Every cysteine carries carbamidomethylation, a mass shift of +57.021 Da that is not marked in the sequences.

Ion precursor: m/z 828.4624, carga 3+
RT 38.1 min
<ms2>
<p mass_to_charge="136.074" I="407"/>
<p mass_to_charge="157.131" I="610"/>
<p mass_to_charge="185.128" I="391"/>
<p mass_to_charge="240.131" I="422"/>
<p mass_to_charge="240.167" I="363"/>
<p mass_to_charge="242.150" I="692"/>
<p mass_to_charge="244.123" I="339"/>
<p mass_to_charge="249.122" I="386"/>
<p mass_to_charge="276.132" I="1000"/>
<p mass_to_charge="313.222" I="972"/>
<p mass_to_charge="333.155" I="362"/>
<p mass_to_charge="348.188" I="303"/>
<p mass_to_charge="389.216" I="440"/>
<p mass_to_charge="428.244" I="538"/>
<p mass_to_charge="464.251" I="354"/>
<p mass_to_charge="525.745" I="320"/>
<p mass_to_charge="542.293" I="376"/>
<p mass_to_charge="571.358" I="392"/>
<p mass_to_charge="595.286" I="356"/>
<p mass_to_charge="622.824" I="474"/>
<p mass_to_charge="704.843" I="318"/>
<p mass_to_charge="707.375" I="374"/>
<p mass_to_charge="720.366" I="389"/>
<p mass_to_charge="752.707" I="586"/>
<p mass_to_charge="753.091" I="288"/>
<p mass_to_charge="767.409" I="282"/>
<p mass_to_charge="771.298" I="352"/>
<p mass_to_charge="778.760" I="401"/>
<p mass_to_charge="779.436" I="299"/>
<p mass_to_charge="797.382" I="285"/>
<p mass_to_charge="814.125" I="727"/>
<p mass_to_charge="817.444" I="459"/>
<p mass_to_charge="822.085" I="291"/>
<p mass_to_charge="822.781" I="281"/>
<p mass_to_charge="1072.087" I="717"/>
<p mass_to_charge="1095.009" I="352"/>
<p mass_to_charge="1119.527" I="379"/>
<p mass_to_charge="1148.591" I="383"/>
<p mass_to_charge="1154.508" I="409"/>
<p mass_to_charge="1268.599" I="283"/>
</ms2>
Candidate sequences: no confident match
Neutral mass: 2482.365 Da

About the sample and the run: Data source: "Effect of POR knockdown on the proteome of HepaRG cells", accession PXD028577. The sample under study is from Homo sapiens. The sample: strain: HepaRG; material: differentiated HepaRG cells. Proteins were subjected to digestion with trypsin. Data acquired on 6550 iFunnel Q-TOF LC/MS.